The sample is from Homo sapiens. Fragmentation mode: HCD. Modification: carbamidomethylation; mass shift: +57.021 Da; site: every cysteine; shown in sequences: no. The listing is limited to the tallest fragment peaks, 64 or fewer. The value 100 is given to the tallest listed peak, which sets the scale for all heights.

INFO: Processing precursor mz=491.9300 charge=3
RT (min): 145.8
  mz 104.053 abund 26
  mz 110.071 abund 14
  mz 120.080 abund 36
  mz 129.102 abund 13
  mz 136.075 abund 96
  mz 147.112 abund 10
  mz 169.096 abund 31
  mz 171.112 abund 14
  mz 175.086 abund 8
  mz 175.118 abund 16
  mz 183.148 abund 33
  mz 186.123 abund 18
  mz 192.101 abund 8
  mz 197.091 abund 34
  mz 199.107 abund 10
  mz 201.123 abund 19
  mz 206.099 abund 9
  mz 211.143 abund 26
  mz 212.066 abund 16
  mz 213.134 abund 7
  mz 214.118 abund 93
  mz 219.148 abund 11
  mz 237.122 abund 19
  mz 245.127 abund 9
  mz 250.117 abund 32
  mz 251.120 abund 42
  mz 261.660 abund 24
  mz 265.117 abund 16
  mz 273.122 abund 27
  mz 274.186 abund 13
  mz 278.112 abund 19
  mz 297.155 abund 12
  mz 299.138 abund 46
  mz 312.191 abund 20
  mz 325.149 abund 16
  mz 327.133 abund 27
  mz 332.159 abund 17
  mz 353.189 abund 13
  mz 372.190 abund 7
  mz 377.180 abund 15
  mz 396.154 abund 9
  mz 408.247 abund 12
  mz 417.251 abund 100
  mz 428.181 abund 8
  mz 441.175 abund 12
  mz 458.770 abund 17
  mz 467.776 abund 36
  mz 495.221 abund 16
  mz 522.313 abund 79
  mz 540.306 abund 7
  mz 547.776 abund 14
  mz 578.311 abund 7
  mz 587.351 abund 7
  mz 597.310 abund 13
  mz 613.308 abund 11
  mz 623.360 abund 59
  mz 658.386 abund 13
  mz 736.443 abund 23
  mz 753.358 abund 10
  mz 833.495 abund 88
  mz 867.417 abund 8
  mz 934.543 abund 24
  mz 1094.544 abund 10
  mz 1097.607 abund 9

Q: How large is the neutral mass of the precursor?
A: Taking the proton mass 1.00728 off the m/z and then multiplying by 3 gives 1472.768 Da.

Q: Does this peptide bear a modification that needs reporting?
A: No modifications to list.

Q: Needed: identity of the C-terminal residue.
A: That is arginine (R).

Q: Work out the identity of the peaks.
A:
y1 +R	175.12
y3++ +HL	213.13
y4 +P	522.31
y4++	261.66
y5 +T	623.36
y6 +I	736.44
y7 +P	833.50
y7++	417.25
y8 +T	934.54
y8++	467.78
y9 +Y	1097.61
b2 +VN	214.12
b3 +Y	377.18
y7-H2O++	408.25
y8-H2O++	458.77
y9-H2O++	540.31
b2-NH3	197.09
a2	186.12
internal TP-CO	171.11
internal PI-CO	183.15
internal TP	199.11
internal PI	211.14
internal YT-CO	237.12
internal NY-CO	250.12
internal YT	265.12
internal NY	278.11
internal YY-CO	299.14
internal TPI	312.19
internal YY	327.13
internal YYT	428.18
internal NYY	441.18
Imm-H	110.07
Imm-Y	136.08

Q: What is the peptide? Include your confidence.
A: VNYYTPITPHLR (0.99)

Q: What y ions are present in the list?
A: y1, y3, y4, y5, y6, y7, y8 and y9.

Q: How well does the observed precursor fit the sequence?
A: The calculated value is m/z 491.9331, and the resulting error is -6.4 ppm.

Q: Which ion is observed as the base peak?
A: It is y7++ at m/z 417.251: the last 7 residues (PITPHLR), charge 2+.

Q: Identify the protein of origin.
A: Polypyrimidine tract-binding protein 3 (PTBP3, O95758), residues 111 to 122.